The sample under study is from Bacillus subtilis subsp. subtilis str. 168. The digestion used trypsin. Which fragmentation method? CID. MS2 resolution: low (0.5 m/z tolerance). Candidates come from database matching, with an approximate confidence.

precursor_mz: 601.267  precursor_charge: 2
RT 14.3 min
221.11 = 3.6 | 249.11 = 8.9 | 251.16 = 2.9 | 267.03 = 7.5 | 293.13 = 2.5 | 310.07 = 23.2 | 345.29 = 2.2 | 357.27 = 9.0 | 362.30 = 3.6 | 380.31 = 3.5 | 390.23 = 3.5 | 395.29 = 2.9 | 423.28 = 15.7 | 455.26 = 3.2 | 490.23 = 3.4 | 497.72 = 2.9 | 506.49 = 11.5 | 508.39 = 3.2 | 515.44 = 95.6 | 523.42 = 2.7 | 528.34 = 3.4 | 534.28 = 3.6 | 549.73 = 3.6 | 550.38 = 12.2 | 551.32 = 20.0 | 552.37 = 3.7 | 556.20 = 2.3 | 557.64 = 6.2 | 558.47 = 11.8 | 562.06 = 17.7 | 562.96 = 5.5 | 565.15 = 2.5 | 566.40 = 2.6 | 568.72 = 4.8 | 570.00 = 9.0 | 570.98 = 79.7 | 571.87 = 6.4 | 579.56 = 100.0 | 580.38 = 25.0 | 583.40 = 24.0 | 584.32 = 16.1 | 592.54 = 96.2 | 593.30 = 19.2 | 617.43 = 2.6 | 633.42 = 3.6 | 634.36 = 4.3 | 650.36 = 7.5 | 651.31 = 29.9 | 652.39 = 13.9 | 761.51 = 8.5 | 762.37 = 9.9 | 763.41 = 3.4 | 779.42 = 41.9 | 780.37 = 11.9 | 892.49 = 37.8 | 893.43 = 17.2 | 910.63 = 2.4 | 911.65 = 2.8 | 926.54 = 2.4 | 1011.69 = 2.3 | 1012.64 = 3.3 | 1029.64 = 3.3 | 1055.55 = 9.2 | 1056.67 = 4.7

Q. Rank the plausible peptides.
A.
- [Carbamyl]-EHLQTC[Carbamidomethyl]NEK [90%]

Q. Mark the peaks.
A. 310.07 b2, 390.23 y3, 395.29 a3, 423.28 b3, 506.49 y8-H2O(2+), 515.44 y8(2+), 534.28 b4-NH3, 550.38 y4, 551.32 b4, 552.37 b4 M+1, 592.54 precursor-H2O(2+), 633.42 y5-H2O, 651.31 y5, 652.39 b5, 762.37 y6-NH3, 763.41 y6-NH3 M+1, 779.42 y6, 780.37 y6 M+1, 892.49 y7, 893.43 y7 M+1, 926.54 b7, 1029.64 y8, 1055.55 b8, 1056.67 b8 M+1

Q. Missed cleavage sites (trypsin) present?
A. None were missed.

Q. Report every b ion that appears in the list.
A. b2, b3, b4, b5, b7 and b8.

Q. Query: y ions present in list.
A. y3, y4, y5, y6, y7 and y8.

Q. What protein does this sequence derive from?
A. Chemotaxis protein CheA (cheA, P29072), residues 16 to 24.